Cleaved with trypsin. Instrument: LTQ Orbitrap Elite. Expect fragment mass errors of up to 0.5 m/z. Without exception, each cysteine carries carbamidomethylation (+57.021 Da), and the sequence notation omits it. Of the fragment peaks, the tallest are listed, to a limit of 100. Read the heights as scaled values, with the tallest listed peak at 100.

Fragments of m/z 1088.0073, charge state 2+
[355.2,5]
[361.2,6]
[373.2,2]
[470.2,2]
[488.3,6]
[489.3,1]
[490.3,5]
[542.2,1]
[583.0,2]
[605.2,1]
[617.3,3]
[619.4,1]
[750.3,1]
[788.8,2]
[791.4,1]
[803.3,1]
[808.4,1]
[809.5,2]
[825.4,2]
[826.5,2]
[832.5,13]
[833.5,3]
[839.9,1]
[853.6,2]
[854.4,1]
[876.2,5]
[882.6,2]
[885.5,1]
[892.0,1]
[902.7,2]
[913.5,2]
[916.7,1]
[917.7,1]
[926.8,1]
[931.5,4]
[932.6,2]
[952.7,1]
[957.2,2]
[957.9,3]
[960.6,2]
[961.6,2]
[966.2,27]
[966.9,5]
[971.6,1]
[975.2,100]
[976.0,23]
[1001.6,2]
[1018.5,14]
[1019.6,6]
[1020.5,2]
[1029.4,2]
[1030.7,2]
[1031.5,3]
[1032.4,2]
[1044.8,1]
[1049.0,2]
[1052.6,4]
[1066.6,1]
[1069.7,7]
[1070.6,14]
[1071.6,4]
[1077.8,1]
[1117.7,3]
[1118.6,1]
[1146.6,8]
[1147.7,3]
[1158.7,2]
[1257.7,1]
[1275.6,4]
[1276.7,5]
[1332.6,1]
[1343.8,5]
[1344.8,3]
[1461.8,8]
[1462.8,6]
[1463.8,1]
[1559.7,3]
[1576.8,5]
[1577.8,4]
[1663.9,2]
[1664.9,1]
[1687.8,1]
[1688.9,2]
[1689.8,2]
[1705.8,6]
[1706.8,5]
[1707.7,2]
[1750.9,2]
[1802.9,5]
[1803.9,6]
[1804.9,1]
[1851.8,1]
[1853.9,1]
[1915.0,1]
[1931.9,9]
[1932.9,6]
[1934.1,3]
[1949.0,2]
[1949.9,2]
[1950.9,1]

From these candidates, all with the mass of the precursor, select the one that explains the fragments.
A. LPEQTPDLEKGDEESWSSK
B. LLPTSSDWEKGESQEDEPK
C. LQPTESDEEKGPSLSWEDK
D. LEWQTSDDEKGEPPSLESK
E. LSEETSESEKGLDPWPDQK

Option B, LLPTSSDWEKGESQEDEPK. Number of matched b and y ions: 7 for A, 25 for B, 8 for C, 7 for D and 4 for E.

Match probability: 99%
Annotation: 355.2 y3-H2O; 488.3 y4; 489.3 y4 M+1; 617.3 y5; 832.5 y7; 833.5 y7 M+1; 876.2 y15++; 966.2 y17-H2O++; 975.2 y17++; 1018.5 y9; 1019.6 y9 M+1; 1031.5 y18++; 1146.6 y10; 1147.7 y10 M+1; 1275.6 y11; 1343.8 b12; 1344.8 b12 M+1; 1461.8 y12; 1462.8 y12 M+1; 1559.7 y13-NH3; 1576.8 y13; 1577.8 y13 M+1; 1802.9 b16; 1803.9 b16 M+1; 1931.9 b17; 1932.9 b17 M+1